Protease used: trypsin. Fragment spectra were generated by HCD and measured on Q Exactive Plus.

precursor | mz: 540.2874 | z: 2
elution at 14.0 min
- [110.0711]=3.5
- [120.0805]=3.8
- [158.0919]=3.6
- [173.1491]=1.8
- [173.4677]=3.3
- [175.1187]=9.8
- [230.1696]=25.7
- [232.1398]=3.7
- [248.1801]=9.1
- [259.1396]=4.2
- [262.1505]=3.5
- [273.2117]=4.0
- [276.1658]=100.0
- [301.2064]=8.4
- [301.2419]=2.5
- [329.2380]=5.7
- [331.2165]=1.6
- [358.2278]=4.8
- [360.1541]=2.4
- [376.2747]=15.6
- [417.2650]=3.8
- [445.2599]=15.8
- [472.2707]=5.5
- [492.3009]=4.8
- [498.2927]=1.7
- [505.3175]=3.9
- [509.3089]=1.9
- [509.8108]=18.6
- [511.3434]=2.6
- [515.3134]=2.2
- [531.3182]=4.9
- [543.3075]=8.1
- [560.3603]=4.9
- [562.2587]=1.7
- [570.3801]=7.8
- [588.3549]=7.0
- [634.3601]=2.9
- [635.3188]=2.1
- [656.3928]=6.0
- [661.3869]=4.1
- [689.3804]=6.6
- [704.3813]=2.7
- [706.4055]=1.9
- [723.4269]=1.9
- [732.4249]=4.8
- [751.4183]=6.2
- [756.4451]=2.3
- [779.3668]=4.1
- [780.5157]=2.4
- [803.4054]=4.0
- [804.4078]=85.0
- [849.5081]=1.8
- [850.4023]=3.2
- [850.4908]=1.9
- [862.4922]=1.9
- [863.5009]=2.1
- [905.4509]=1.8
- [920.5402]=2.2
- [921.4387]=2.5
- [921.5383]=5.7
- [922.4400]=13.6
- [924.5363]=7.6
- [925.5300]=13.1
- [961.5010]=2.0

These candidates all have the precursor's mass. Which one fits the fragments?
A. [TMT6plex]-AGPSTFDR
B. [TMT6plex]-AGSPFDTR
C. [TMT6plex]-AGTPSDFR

Candidate B, [TMT6plex]-AGSPFDTR.

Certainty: 98%
Labelled peaks: 276.1658 [y2]; 804.4078 [b6]; 230.1696 [tag ion]; 445.2599 [b3]; 175.1187 [y1]; 301.2064 [b1]; 689.3804 [b5]; 358.2278 [b2]; 259.1396 [y2-NH3]; 779.3668 [y7]; 661.3869 [a5]; 273.2117 [a1]; 120.0805 [imm. F]; 417.2650 [a3]; 158.0919 [y1-NH3]; 360.1541 [int(PFD)]; 635.3188 [y5]; 905.4509 [b7]